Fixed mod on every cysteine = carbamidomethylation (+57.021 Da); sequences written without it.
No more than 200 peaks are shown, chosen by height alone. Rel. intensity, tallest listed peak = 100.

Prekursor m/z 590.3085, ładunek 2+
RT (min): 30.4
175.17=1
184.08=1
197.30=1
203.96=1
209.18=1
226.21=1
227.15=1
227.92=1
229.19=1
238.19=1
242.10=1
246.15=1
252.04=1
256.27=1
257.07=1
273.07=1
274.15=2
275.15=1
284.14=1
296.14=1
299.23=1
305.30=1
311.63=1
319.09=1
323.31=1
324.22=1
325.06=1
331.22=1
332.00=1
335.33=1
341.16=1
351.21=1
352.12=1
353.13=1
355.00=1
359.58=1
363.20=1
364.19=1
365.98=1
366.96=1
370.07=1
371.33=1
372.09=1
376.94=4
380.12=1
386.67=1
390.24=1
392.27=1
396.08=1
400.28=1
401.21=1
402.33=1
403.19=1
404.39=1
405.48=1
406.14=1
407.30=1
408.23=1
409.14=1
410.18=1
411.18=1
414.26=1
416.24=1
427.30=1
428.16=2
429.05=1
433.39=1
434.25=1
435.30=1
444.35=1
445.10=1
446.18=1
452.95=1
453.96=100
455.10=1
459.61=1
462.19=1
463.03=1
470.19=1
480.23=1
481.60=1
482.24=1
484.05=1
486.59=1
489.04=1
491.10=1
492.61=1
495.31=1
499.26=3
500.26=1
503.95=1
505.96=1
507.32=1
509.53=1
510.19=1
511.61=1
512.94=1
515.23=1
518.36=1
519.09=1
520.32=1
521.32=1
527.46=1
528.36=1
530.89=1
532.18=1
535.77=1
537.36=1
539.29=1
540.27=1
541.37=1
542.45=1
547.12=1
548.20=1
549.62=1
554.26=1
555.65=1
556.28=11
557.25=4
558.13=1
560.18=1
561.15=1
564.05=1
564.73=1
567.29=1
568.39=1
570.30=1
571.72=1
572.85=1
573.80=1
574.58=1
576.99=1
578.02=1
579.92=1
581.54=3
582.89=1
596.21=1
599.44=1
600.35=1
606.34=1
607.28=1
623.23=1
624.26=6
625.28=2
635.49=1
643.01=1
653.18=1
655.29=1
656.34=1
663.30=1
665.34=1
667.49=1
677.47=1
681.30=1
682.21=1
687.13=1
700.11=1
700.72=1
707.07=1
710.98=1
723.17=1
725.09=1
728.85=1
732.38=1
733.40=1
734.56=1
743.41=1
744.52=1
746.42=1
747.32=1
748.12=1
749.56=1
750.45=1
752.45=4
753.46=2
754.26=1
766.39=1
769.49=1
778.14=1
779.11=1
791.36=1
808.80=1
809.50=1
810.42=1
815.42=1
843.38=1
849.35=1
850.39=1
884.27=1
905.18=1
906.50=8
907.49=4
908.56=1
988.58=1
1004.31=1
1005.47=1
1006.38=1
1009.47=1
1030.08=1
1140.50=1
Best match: SGQ[Deamidated]PGPVGPAGVR
Confidence in the match: fairly high
PTMs: deamidation on Q3
Molecular formula: C50H82N16O17
Intensity explained: 82%
Cleavages seen: 4 of 12
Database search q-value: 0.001
Protein's organism: Mus musculus
Residues whose order the peaks leave open: S1-Q3, P4-G5, P6-V7, P9-R13
Ion assignments:
- y_5, 499.26
- y_6, 556.28
- y_8, 752.45
- y_8²⁺, 376.94
- y_10, 906.50
- y_10²⁺, 453.96
- b_5, 428.16
- b_7, 624.26
- parent-H2O²⁺, 581.54
- b_5 iso1, 429.05
- y_5 iso1, 500.26
- y_6 iso1, 557.25
- b_7 iso1, 625.28
- y_8 iso1, 753.46
- y_10 iso1, 907.49

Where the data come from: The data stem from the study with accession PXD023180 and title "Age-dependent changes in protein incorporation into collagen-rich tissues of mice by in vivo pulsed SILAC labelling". Sample source (organism): Mus musculus. Experimental condition: treatment: pulsed SILAC heavy lysine diet. Proteins were proteolysed with trypsin. Ion dissociation was performed by CID. Fragment tolerance: 0.5 m/z.